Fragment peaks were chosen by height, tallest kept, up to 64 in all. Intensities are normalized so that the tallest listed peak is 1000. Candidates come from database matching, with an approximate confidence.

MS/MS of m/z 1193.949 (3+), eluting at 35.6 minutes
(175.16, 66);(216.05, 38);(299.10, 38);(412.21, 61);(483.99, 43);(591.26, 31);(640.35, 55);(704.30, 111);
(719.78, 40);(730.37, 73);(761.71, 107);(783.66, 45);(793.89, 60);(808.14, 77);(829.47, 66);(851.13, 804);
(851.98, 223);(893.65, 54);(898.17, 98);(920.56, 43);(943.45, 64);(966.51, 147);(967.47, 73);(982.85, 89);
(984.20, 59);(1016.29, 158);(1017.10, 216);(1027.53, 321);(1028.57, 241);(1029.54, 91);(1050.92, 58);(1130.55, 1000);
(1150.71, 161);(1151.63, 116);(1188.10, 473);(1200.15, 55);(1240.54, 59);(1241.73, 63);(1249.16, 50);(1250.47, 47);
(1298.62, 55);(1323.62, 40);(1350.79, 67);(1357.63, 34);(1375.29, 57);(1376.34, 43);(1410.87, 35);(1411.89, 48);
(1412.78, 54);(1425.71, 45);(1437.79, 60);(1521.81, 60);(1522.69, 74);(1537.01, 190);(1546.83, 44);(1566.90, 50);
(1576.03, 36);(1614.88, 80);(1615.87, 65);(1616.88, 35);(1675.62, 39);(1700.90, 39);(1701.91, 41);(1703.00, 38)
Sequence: NTTIPTK[+43.0058]HSQVFSTAEDNQSAVTIHVLQGERK
Confidence in the match: 0.35
Alternatives: none
Observed mass: 3578.825 Da
Peak identities:
216.05	b2
299.10	b3-H2O
412.21	b4-H2O
483.99	y8²⁺
640.35	y11²⁺
730.37	y6
761.71	b21-H2O³⁺
783.66	y14²⁺
829.47	y7
893.65	b16²⁺
898.17	y16²⁺
966.51	y8
967.47	y8+i
982.85	b27-H2O³⁺ or b27-NH3³⁺
1188.10	prec-H2O³⁺
1298.62	b24-H2O²⁺
1350.79	y12
1425.71	b26²⁺
1437.79	y13
1576.03	y28²⁺

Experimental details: The peptides come from proteins digested with trypsin. Tandem mass spectra were obtained on Orbitrap Fusion by means of HCD fragmentation. MS2 resolution: low (0.5 m/z tolerance).